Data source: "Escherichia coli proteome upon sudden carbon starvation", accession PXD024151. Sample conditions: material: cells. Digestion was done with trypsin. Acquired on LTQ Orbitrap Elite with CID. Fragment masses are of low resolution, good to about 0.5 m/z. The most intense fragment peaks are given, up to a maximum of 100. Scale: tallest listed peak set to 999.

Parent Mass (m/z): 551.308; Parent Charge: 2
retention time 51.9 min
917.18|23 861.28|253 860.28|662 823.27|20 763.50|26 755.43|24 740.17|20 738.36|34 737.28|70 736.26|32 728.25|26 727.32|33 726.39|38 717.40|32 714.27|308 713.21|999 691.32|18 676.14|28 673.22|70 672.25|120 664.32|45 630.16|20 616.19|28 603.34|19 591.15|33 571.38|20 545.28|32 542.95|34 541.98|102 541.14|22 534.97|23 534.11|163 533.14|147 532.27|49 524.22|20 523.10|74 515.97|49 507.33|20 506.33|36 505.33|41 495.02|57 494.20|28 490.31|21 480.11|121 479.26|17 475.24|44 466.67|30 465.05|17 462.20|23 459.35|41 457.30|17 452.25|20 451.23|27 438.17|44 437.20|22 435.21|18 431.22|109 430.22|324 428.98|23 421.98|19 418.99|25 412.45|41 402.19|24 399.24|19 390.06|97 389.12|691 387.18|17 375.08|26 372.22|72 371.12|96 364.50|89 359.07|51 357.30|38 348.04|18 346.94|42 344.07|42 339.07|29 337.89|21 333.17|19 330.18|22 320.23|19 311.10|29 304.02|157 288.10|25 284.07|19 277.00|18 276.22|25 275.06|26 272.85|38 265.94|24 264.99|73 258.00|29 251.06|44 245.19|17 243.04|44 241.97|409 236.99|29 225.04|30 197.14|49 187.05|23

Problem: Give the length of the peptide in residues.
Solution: Number of residues: 10.

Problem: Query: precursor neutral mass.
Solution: The value is 1100.601 Da, the product of (m/z − 1.00728) and 2.

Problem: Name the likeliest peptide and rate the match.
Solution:
- LKFPADAPSR (99%)

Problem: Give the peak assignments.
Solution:
- 225.04: b2-NH3
- 241.97: b2
- 359.07: y3
- 371.12: b3-H2O
- 389.12: b3
- 390.06: b3 isotope
- 430.22: y4
- 431.22: y4 isotope
- 541.98: p-H2O^2+
- 616.19: y6
- 672.25: b6
- 713.21: y7
- 714.27: y7 isotope
- 860.28: y8
- 861.28: y8 isotope